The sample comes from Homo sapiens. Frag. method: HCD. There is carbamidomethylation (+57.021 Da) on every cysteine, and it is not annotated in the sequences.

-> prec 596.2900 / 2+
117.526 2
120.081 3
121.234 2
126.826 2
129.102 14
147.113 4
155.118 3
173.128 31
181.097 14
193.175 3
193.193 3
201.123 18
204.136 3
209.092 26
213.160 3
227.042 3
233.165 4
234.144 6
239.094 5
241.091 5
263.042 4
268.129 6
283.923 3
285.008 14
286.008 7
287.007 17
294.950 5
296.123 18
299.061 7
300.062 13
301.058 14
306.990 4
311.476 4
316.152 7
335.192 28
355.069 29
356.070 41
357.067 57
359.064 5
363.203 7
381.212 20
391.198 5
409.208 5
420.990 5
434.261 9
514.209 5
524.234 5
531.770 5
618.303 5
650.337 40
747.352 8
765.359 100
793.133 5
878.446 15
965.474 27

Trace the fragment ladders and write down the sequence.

The precursor ion (m/z 596.2900, charge 2+) has a neutral mass of 1190.565 Da.

y ladder (C-terminus first), start = water + proton (19.018):
y1 147.113: +128.095 = K
y2 234.144: +87.031 = S
y3 335.192: +101.048 = T
y4 434.261: +99.069 = V
y6 650.337: +216.076 = tentatively D + T, or E + S, order unknown
y7 765.359: +115.022 = D
y8 878.446: +113.087 = L/I
y9 965.474: +87.028 = S
Interval from the last y ion to the full peptide (MH+): 226.10 = tentatively E + P, order unknown

Together the steps give [226.10 Da]SLD[216.076 Da]VTSK, with each open stretch written as its mass. L = Leu or Ile.

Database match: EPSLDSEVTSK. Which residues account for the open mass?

EP accounts for the 226.10 gap (calc. 226.095).
SE accounts for the 216.076 gap (calc. 216.075).
Whole peptide: calculated 1190.567 Da, measured 1190.565.

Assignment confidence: 0.99
Annotation:
- y1-H2O, 129.102
- y1, 147.113
- SL-CO internal, 173.128
- SL internal, 201.123
- b2-H2O, 209.092
- y2, 234.144
- b3-H2O, 296.123
- SLD internal, 316.152
- y3, 335.192
- b4-H2O, 409.208
- y4, 434.261
- b5-H2O, 524.234
- y10++, 531.770
- y6, 650.337
- y7-H2O, 747.352
- y7, 765.359
- y8, 878.446
- y9, 965.474